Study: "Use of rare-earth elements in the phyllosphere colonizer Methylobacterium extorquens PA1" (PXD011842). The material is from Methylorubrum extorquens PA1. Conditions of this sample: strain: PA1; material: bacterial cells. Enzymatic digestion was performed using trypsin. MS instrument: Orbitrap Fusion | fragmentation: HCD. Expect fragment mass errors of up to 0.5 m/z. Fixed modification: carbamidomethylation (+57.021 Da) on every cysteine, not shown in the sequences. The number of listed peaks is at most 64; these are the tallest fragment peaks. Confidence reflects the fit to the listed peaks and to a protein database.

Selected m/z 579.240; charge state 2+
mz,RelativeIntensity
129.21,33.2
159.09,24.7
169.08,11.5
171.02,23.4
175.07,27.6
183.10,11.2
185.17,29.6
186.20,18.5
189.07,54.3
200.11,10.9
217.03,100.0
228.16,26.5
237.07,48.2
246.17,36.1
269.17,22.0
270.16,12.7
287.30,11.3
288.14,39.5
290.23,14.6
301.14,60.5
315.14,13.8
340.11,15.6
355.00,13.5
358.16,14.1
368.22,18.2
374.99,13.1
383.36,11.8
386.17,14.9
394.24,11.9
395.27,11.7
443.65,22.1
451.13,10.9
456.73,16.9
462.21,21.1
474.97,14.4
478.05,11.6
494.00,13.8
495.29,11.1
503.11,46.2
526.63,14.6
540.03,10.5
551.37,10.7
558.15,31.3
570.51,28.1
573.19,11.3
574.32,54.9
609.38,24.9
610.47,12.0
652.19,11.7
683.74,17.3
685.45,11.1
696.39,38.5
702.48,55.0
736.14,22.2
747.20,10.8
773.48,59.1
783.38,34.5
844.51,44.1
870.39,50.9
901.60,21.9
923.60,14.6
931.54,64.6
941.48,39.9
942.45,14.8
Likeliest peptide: SEASSSFGDDR
Probability correct: 0.99
Mods: none | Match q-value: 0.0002
Fragment assignments: y1 175.07, a2 189.07, b2 217.03, b3 288.14, y2 290.23, y4 or b5 462.21, p-H2O++ 570.51, y5 609.38, y5 isotope 610.47, y6 696.39, y7 783.38, y8 870.39, y9 941.48, y9 isotope 942.45